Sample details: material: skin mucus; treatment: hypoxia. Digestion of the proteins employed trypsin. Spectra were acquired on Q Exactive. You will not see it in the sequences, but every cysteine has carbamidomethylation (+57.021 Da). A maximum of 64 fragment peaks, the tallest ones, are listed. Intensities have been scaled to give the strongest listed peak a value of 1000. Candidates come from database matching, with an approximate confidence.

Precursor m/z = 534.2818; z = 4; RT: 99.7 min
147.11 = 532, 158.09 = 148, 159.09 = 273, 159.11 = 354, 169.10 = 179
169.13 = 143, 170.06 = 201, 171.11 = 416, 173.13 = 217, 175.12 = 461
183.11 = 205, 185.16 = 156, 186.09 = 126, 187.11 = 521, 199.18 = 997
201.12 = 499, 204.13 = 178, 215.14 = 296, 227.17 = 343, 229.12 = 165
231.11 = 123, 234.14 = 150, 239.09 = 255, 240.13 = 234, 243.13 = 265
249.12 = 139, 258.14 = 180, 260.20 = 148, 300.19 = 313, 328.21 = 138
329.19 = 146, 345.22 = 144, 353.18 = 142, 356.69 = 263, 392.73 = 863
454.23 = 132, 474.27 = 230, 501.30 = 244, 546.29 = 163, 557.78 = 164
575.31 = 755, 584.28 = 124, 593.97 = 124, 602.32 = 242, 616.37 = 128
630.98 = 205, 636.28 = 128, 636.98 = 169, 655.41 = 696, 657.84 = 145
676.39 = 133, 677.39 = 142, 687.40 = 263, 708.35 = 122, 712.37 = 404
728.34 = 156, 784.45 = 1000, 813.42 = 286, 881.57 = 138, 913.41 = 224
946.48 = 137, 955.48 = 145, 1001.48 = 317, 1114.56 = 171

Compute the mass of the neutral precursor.
Neutral mass = 4 × (m/z − 1.00728) = 2133.098 Da.

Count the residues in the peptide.
It contains 19 residues.

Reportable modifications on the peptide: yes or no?
None to report.

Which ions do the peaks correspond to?
y1 (175.12), y3 (345.22), y4 (474.27), y5 (575.31), y6 (712.37), y6^2 (356.69), y7 (813.42), y9 (1001.48), y10 (1114.56), y10^2 (557.78), y12^2 (657.84), b2 (227.17), y1-NH3 (158.09), a2 (199.18)

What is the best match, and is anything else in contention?
ILEVNNHSLLGMTHTEAVR (0.99)

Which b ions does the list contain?
b2.

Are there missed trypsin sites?
Missed cleavages: none.

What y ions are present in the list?
y1, y3, y4, y5, y6, y7, y9, y10 and y12.

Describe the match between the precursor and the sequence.
Theoretical m/z 534.2823; mass error -0.9 ppm.